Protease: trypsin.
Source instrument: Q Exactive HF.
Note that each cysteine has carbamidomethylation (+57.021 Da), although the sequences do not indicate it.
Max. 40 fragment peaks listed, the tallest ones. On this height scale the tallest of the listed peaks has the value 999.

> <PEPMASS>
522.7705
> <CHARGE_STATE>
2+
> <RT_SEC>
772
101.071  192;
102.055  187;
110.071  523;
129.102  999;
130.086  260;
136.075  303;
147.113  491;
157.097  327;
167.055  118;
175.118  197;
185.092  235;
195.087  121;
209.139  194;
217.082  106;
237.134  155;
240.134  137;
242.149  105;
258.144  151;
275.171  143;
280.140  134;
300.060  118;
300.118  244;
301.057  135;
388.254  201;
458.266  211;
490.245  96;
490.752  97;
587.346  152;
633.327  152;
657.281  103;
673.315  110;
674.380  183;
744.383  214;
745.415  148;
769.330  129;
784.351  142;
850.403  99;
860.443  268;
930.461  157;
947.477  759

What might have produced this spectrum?
PSDASAQLQK
Probability: 0.99

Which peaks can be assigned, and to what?
y1 (147.113), y2 (275.171), y3 (388.254), y5 (587.346), y6 (674.380), y7 (745.415), y8 (860.443), y9 (947.477), b2 (185.092), b3 (300.118), b7 (657.281), y1-H2O (129.102), y1-NH3 (130.086), y2-NH3 (258.144), a2 (157.097), internal QL (242.149), Q immonium (101.071)

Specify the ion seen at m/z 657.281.
At m/z 657.281 the ion is b7, which denotes the first 7 residues (PSDASAQ), charge 1+.

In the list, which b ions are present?
b2, b3 and b7.

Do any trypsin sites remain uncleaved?
It has none.